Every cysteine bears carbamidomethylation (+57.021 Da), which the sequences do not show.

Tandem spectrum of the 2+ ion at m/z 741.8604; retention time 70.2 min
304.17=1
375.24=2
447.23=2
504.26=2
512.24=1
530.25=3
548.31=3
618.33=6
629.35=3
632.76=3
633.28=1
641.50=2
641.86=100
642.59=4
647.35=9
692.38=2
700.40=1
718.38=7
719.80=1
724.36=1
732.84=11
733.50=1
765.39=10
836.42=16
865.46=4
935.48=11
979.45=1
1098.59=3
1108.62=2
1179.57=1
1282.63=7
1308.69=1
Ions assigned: {"304.17": "y2", "375.24": "y3", "504.26": "y4", "618.33": "y5", "765.39": "y6", "836.42": "y7", "935.48": "y8", "1098.59": "y9", "1282.63": "y11", "641.86": "y11(2+)", "692.38": "y12(2+)", "548.31": "b5", "647.35": "b6", "718.38": "b7", "865.46": "b8", "1108.62": "b10", "1179.57": "b11", "1308.69": "b12", "632.76": "y11-H2O(2+)", "530.25": "b5-H2O", "629.35": "b6-H2O", "700.40": "b7-H2O", "732.84": "precursor-H2O(2+)"}
Suggested sequence: VTPSYVAFNEAER, probability 0.99
Monoisotopic mass: 1481.7151 Da
Mass error: -5.9 ppm
Matched intensity: 93%
Bond coverage: 11 of 12
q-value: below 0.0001
Species: Prymnesium parvum

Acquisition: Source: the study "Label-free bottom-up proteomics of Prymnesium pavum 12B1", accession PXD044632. This one is from Prymnesium parvum. Conditions of this sample: strain: 12B1; material: lyophilized cell pellet; extract: tryptic peptides (urea/SDS lysate). Protease for the digest: trypsin. Spectra were acquired by CID fragmentation; the instrument was Orbitrap Fusion. Fragment m/z values are accurate only to about 0.5.